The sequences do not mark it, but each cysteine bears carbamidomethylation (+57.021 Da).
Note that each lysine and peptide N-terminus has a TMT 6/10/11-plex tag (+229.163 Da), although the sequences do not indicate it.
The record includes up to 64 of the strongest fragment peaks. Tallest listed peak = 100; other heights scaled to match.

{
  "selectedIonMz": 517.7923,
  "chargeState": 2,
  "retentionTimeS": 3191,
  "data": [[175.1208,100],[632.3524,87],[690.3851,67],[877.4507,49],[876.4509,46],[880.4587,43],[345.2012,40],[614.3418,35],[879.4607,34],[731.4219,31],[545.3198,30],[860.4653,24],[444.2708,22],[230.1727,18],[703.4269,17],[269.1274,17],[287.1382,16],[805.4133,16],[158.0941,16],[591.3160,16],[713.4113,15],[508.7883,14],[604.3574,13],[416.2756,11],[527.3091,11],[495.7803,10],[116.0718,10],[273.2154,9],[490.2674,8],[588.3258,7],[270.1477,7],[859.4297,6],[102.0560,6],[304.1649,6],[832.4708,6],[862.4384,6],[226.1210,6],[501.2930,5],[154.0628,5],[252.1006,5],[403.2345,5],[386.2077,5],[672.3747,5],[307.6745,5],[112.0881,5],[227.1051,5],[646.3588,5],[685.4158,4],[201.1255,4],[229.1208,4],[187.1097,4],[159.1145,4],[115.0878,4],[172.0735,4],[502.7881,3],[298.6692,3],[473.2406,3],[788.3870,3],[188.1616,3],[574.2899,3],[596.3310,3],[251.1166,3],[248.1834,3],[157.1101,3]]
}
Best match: DVTSVER - confident, 99%
PTMs: only the fixed ones | Matched intensity: 67% | Bonds covered: 6 of 6 | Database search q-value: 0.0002 | Protein's organism: Desulfitobacterium hafniense | Neutral mass: 1033.570 Da | Residues whose order the peaks leave open: none
Peak labels: imm. E = 102.06, imm. R-NH3 = 112.09, y1-H2O = 157.11, y1-NH3 = 158.09, int(SV-CO) = 159.11, y1 = 175.12, int(SV) = 187.11, int(VT) = 201.13, int(VE) = 229.12, whole tag = 230.17, y2-NH3 = 287.14, y2 = 304.16, b1 = 345.20, y3-NH3 = 386.21, y3 = 403.23, a2 = 416.28, b2 = 444.27, y4-NH3 = 473.24, y4 = 490.27, precursor-H2O^2 = 508.79, b3-H2O = 527.31, b3 = 545.32, y5-NH3 = 574.29, y5 = 591.32, a4 = 604.36, b4-H2O = 614.34, b4 = 632.35, y6-H2O = 672.37, y6 = 690.39, a5 = 703.43, b5-H2O = 713.41, b5 = 731.42, a6 = 832.47, b6 = 860.47

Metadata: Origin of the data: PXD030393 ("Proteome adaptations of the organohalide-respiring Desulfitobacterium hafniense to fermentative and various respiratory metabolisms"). The specimen is from Desulfitobacterium hafniense DCB-2. Sample details: strain: DCB-2; material: cells; extract: OFF-Gel peptide fraction; fraction: 01. enzyme=trypsin. Spectra were recorded on Orbitrap Fusion Lumos using HCD fragmentation.